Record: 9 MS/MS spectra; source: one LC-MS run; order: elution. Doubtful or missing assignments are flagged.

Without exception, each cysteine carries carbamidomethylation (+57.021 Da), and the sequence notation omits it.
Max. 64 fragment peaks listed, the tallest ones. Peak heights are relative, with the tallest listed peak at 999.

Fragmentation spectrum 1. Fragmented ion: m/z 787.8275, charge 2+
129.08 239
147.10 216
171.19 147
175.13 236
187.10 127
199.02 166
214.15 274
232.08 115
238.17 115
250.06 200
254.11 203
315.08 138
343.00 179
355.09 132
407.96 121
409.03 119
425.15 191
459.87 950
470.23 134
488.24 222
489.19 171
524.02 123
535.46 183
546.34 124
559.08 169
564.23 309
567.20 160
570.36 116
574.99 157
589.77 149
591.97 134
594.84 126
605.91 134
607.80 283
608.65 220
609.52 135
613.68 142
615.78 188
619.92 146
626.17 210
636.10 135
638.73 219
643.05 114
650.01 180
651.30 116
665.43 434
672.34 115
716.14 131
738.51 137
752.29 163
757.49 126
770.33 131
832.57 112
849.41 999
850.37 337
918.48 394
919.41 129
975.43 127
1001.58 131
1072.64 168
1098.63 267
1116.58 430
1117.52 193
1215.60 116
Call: SSGEPTS[Phospho]PSTSSNTR - 0.95
Modifications: phosphorylation on S7
Calculated monoisotopic mass: 1573.6257 Da
Intensity explained: 44%
Species: Saccharomyces cerevisiae
Annotated peaks:
y8 849.41
y9-H3PO4++ 459.87
y6 665.43
y11-H3PO4 1116.58
y9-H3PO4 918.48
y8 M+1 850.37
y5 564.23
y11++ 607.80
b3-H2O 214.15
b11 1098.63
b2 or y1 175.13
a2 147.10
y7 752.29
y9-H3PO4 M+1 919.41
y5-H2O 546.34
y12++ 672.34
b3 232.08

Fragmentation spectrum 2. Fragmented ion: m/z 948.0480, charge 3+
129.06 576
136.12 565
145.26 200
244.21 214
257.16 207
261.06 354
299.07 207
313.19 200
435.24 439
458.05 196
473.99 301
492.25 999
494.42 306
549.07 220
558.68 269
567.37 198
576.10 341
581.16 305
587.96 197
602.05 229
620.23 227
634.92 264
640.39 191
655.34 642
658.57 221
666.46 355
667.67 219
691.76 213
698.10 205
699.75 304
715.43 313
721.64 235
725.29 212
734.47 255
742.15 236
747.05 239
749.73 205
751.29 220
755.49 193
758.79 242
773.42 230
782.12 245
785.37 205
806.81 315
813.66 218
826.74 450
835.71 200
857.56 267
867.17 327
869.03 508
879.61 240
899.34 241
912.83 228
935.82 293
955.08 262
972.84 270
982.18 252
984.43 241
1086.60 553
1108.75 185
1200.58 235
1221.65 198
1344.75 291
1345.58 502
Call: KKSSYGSS[Phospho]NNDSYGSNNDDSYGSSNK - 0.20 / KKSSYGS[Phospho]SNNDSYGSNNDDSYGSSNK - 0.20 / KKS[Phospho]SYGSSNNDSYGSNNDDSYGSSNK - 0.20 / KKSS[Phospho]YGSSNNDSYGSNNDDSYGSSNK - 0.15
The peaks do not settle the modification site.
Annotated peaks, assuming the first:
y5 492.25
y6 655.34
b2++ or y1-H2O 129.06
Imm-Y 136.12
y10 1086.60
y4 435.24
y2 261.06
b11-H3PO4++ 576.10
b25-H3PO4+++ 867.17
b17++ 935.82
y13 1344.75
y8 857.56
b18-H2O++ 984.43
y11 1200.58
y17++ 912.83
y2-NH3 244.21
b2 257.16
b13++ 749.73
b10++ 567.37

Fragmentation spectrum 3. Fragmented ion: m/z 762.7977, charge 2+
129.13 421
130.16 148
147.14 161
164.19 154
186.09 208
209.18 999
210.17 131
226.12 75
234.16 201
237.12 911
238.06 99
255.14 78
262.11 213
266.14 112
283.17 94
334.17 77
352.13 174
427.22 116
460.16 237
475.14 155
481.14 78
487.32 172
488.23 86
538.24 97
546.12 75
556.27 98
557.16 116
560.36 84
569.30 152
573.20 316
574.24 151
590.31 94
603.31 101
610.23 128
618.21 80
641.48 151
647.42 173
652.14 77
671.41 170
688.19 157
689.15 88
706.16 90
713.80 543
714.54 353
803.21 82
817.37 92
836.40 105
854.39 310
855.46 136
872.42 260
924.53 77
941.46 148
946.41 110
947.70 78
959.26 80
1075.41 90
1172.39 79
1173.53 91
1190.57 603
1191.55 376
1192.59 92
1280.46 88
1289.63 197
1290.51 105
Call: HVDEEEDLS[Phospho]EDK - 0.99
Modifications: phosphorylation on S9
Calculated monoisotopic mass: 1523.5665 Da
Intensity explained: 60%
Species: Saccharomyces cerevisiae
Annotated peaks:
a2 209.18
b2 237.12
y10-H3PO4 1190.57
precursor-H3PO4++ 713.80
y1-H2O 129.13
y10-H3PO4 M+1 1191.55
y5-H3PO4 573.20
b7 854.39
y4-H3PO4 460.16
y2 262.11
y11-H3PO4 1289.63
b3 352.13
y5 671.41
y1 147.14
y5-H3PO4 M+1 574.24
b7 M+1 855.46
b5 610.23
y8-H3PO4 946.41
b7-H2O 836.40
y11-H3PO4 M+1 1290.51
y9-H3PO4++ 538.24
y7-H3PO4 817.37
y9 1173.53
y9-H3PO4 1075.41
b11-H3PO4 1280.46
b4 481.14
b3-H2O 334.17

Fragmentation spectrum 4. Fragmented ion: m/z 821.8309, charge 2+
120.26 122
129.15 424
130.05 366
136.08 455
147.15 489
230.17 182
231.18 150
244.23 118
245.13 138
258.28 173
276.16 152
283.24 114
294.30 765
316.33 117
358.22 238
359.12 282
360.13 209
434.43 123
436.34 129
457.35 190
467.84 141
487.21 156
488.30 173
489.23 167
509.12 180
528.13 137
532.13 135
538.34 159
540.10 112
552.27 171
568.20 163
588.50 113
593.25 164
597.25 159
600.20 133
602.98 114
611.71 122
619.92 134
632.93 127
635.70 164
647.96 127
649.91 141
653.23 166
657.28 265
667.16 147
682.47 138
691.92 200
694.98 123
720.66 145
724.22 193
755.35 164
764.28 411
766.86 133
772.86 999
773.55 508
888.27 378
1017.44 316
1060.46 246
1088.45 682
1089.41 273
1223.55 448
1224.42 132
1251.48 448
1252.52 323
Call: SRDGS[Phospho]SSNDEAYFK - 0.75 / SRDGSS[Phospho]SNDEAYFK - 0.15 / SRDGSSS[Phospho]NDEAYFK - 0.05
The peaks do not settle the modification site.
Species: Saccharomyces cerevisiae
Annotated peaks, assuming the first:
precursor-H3PO4++ 772.86
y2 294.30
b11-H3PO4 1088.45
y1 147.15
Imm-Y 136.08
b12-H3PO4 1251.48
y1-H2O 129.15
b9-H3PO4 888.27
b12-H3PO4 M+1 1252.52
b10-H3PO4 1017.44
b3 359.12
b11-H3PO4 M+1 1089.41
y5 657.28
y9 1060.46
y3 457.35
b6-NH3 653.23
y6-NH3 755.35
y8++ 487.21
y2-H2O 276.16
y4 528.13
b8++ 436.34
Imm-F 120.26
b2 244.23

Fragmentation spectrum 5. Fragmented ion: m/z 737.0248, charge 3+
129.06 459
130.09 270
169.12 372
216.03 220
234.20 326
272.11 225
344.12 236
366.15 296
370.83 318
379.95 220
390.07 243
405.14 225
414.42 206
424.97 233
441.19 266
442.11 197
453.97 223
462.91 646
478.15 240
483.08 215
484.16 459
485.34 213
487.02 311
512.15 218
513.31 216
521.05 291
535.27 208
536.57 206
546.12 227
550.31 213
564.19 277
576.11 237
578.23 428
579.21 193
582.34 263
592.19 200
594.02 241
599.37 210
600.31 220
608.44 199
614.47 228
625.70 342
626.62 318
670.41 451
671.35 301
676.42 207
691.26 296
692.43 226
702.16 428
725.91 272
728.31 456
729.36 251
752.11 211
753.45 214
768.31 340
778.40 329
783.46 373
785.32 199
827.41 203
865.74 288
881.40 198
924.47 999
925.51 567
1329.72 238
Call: AS[Phospho]KSNSLITSTDPVEDHISK - 0.50 / ASKS[Phospho]NSLITSTDPVEDHISK - 0.35 / ASKSNS[Phospho]LITSTDPVEDHISK - 0.10
The peaks do not settle the modification site.
Species: Saccharomyces cerevisiae
Annotated peaks, assuming the first:
y8 924.47
y8++ 462.91
y8 M+1 925.51
y1-H2O 129.06
y4 484.16
y6 728.31
b7-H3PO4 670.41
b8-H3PO4 783.46
b7 768.31
y14++ 778.40
y2 234.20
b8++ 441.19
y5-NH3 582.34
y6 M+1 729.36
y11++ 614.47
y2-H2O 216.03
y5 599.37
b10++ 535.27
y7++ 414.42
y7 827.41
b8 881.40

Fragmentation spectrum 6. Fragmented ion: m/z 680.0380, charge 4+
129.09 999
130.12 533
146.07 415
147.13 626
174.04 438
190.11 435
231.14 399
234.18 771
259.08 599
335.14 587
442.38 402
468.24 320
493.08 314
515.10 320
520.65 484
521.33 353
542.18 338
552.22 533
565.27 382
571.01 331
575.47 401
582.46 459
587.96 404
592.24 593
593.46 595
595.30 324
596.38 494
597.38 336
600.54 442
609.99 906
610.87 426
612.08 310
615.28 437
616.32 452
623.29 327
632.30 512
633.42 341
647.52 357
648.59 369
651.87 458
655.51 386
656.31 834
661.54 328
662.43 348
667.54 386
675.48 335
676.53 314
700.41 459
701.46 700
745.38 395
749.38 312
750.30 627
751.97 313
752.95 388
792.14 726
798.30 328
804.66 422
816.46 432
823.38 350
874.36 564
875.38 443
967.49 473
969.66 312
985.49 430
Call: MESQQLS[Phospho]QHS[Phospho]PISHGSACASVTSK - 0.40 / MES[Phospho]QQLSQHS[Phospho]PISHGSACASVTSK - 0.40 / MES[Phospho]QQLS[Phospho]QHSPISHGSACASVTSK - 0.10
The peaks do not settle the modification site.
Annotated peaks, assuming the first:
y1-H2O 129.09
y2 234.18
y14++ 701.46
y1 147.13
y6 592.24
y3 335.14
y12++ 596.38
y10 967.49
precursor-H3PO4++++ 655.51
y5 521.33
y8 823.38

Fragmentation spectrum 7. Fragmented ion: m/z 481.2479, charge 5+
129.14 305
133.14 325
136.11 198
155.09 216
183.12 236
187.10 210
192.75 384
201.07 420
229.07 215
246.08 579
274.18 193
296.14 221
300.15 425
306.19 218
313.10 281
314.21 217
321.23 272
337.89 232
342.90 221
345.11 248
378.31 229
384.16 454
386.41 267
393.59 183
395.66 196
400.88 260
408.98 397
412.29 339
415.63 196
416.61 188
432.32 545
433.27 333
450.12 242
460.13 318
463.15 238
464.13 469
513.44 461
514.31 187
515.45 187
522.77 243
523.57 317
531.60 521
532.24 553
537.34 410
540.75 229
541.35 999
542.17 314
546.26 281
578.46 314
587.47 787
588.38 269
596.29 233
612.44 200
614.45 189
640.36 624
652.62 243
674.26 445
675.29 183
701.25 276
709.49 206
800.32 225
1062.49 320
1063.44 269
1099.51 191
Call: GRVVEVCLADLQGSEDHSFRK - 0.99
Modifications: only the fixed ones
Calculated monoisotopic mass: 2401.1808 Da
Intensity explained: 32%
Annotated peaks:
b5 541.35
b6 640.36
y3-H2O 432.32
y5 674.26
y4 537.34
b4 412.29
y9 1062.49
b5 M+1 542.17
y1-H2O 129.14
b3 313.10
y9 M+1 1063.44
b7++ 400.88
y11++ 652.62
y5++ 337.89
b7 800.32
b3-NH3 296.14
b10 1099.51
y5 M+1 675.29

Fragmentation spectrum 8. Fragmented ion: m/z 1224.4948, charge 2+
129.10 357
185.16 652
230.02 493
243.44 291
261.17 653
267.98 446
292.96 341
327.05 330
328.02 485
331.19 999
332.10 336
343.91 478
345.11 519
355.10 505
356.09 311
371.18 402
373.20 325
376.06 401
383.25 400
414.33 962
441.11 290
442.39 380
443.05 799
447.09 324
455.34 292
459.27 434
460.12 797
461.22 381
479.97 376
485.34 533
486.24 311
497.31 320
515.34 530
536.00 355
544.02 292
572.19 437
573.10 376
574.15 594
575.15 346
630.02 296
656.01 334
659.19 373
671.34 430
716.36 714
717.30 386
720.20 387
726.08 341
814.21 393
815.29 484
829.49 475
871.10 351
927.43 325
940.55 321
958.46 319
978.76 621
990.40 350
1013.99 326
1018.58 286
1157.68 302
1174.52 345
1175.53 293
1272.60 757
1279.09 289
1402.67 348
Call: DNDDMEIDDLDTELGSSAT[Phospho]PSK - 0.95
Modifications: phosphorylation on T19
Calculated monoisotopic mass: 2446.9571 Da
Intensity explained: 40%
Species: Saccharomyces cerevisiae
Annotated peaks:
y3 331.19
b4-NH3 443.05
b4 460.12
y12 1272.60
y8-H3PO4 716.36
b5-NH3 574.15
y5-H3PO4 485.34
b3 345.11
b2 230.02
b3-NH3 328.02
b7-H2O 815.29
y9-H3PO4 829.49
y8 814.21
b6 720.20
y8-H3PO4 M+1 717.30
y1-H2O 129.10
y14-H3PO4 1402.67
y12-H3PO4 1174.52
b3-H2O 327.05
y9 927.43
y10-H3PO4 958.46
y11 1157.68

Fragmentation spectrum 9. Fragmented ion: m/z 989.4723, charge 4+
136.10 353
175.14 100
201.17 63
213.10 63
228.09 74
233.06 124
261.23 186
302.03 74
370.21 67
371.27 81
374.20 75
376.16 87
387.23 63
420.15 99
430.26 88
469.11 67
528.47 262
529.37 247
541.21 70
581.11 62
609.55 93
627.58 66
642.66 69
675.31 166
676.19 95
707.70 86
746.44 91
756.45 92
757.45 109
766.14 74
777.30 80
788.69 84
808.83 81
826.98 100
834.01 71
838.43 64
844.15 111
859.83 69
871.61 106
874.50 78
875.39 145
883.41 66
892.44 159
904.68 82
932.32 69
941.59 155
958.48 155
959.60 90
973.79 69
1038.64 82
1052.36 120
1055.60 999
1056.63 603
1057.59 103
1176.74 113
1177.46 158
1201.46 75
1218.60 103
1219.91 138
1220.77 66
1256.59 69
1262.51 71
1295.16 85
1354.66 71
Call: GEDPYISLPNQEDS[Phospho]QEEKQELQVYPSDNLVLAAR - 0.80 / GEDPYIS[Phospho]LPNQEDSQEEKQELQVYPSDNLVLAAR - 0.10
The peaks do not settle the modification site.
Species: Saccharomyces cerevisiae
Annotated peaks, assuming the first:
y10 1055.60
y10 M+1 1056.63
Imm-Y 136.10
y10++ 528.47
y5 529.37
b6 675.31
y9 958.48
b8 875.39
y8 871.61
y11 1218.60
y1 175.14
b6 M+1 676.19
y7 756.45
y9 M+1 959.60
y4 430.26
y10-NH3 1038.64
b3 302.03
y2-H2O 228.09

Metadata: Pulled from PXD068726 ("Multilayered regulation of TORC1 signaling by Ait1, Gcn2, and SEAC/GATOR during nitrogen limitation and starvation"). Material from Saccharomyces cerevisiae was analysed. The study examines how the TORC1 regulators Ait1, Gcn2 and SEAC/GATOR tune TORC1 signalling in budding yeast as cells shift from glutamine to proline medium and then to complete nitrogen starvation. Phosphoproteomics, with total protein measured from the enrichment flow-through, is compared across mutant strains and nitrogen conditions. Digestion: trypsin. MS/MS acquired on Orbitrap Fusion Lumos. MS2 resolution: low (0.5 m/z tolerance).